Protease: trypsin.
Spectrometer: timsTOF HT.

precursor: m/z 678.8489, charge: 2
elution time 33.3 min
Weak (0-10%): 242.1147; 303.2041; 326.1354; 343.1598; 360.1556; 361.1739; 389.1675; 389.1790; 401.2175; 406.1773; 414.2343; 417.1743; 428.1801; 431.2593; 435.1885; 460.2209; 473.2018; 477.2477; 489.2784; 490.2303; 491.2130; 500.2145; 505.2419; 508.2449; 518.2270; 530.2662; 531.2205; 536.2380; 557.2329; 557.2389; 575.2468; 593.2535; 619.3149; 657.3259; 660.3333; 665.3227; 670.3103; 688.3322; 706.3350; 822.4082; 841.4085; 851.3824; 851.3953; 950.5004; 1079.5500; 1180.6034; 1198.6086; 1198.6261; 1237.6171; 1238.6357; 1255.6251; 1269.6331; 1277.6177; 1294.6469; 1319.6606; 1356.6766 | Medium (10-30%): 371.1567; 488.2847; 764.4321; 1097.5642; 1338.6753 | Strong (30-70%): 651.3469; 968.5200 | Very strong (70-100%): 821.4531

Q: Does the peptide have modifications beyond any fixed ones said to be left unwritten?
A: No modifications to list.

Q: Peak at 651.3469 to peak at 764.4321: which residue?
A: For a gap of 113.0852, the match is leucine or isoleucine (L/I), with residue mass 113.0841.

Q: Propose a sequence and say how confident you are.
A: TGTEFGIYGQGVK (prob. 99%)

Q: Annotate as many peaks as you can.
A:
b3-H2O: 242.1147
y3: 303.2041
a4: 361.1739
b4-H2O: 371.1567
b4: 389.1675
y4-NH3: 414.2343
y4: 431.2593
int(GTEF): 435.1885
y5: 488.2847
a5: 508.2449
b5-H2O: 518.2270
b5: 536.2380
b6-H2O: 575.2468
b6: 593.2535
y12-H2O++: 619.3149
y6: 651.3469
b7-H2O: 688.3322
b7: 706.3350
y7: 764.4321
y8: 821.4531
b8-H2O: 851.3953
y9: 968.5200
y10-H2O: 1079.5500
y10: 1097.5642
y11-H2O: 1180.6034
y11: 1198.6086
y12-H2O: 1237.6171
y12: 1255.6251
p: 1356.6766

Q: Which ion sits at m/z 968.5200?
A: Peak m/z 968.5200 -> y9: the last 9 residues (FGIYGQGVK), charge 1+.

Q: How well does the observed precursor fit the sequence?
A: Theory gives m/z 678.8433; the error is then +8.2 ppm.

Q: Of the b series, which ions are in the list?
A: b4, b5, b6 and b7.